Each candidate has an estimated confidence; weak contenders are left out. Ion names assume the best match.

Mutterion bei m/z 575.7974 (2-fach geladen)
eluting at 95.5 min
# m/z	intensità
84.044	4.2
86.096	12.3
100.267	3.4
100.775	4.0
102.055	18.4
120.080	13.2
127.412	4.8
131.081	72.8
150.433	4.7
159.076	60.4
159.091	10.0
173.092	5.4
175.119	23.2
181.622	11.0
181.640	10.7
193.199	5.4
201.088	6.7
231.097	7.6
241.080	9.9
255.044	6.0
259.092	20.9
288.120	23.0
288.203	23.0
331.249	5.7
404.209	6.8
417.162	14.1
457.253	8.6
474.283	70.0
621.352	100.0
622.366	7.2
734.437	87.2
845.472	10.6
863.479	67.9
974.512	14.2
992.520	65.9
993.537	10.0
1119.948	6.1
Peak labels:
ion	m/z
y1	175.119
y2	288.203
y3	474.283
y4	621.352
y5	734.437
y6	863.479
y7	992.520
b2	159.076
b3	288.120
b4	417.162
y3-NH3	457.253
y6-H2O	845.472
y7-H2O	974.512
a2	131.081
int(AE-CO)	173.092
int(AE)	201.088
int(EE-CO)	231.097
int(EE-H2O)	241.080
int(EE)	259.092
immonium E-H2O	84.044
immonium L/I	86.096
immonium E	102.055
immonium F	120.080
immonium W	159.091
Peptide call: SAEELFWLR (confidence 99%)
Modified residues: none
Molecular formula: C54H79N13O15
Calculated monoisotopic mass: 1149.5819 Da
Error: -1.4 ppm
Matched intensity: 90%
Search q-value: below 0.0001

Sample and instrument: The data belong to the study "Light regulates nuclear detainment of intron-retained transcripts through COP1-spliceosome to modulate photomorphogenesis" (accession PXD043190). The specimen is from Arabidopsis thaliana. The sample: genotype: DCS2 overexpression (YFP tag); treatment: immunoprecipitation bait DCS2 (YFP tag). For digestion, trypsin was used. MS instrument: Orbitrap Fusion | fragmentation: HCD.